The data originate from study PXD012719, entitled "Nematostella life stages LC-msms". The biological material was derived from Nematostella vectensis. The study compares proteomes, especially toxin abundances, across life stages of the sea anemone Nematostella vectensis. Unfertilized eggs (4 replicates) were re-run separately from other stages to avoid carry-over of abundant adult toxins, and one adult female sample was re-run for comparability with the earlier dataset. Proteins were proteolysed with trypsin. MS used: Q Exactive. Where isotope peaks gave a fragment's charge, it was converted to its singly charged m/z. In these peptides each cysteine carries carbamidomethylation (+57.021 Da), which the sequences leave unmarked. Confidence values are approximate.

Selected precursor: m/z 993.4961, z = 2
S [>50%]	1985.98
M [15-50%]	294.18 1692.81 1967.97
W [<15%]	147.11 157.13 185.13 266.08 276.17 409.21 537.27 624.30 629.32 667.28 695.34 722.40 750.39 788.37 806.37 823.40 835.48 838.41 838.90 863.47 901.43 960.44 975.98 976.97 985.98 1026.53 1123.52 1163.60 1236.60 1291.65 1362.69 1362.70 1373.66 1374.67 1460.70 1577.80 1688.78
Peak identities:
147.11	y1
157.13	a2
185.13	b2
276.17	y2-H2O
294.18	y2
409.21	y3
537.27	y5
624.30	y6
695.34	y7
722.40	a7
750.39	b7
806.37	y8-NH3
823.40	y8
835.48	a8
838.41	b16-NH3^2
863.47	b8
901.43	y16^2
960.44	y9
1026.53	b9
1123.52	y10
1163.60	b10
1236.60	y11
1291.65	b11
1362.69	b12
1373.66	y12
1460.70	y13
1577.80	b15
1688.78	y15
1692.81	b16
1985.98	precursor
Possible sequences:
1. ALLNNSHLYHQASGADFK | 0.99
Modified residues: none
Chemical formula: C88H132N26O27
Bonds covered: 14 of 17
From protein: Dihydrolipoyl dehydrogenase (NEMVEDRAFT_v1g177276, A7RFT6)
Residues: 92-109
Species: Nematostella vectensis
Precursor neutral mass: 1984.978 Da
Residues whose order the peaks leave open: A1-L2, G14-A15